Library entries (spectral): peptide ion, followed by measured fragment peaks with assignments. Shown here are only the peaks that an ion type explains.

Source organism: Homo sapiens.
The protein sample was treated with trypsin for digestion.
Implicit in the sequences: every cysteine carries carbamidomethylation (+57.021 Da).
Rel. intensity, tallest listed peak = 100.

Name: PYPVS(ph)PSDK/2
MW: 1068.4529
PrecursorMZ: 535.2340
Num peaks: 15
233.126 9 a2
331.158 3 y3-H2O
428.212 6 y4-H2O
446.221 10 y4
486.245 4 parent-H3PO4++
486.708 10 y8++
486.750 5 parent-H3PO4++ M+1
515.242 12 y5-H3PO4
613.225 8 y5
614.312 2 y6-H3PO4
711.368 100 y7-H3PO4
712.294 11 y6
809.348 85 y7
874.428 3 y8-H3PO4
972.405 5 y8
P(correct): 90%
Not ruled out: PYPVSPS(ph)DK [5%]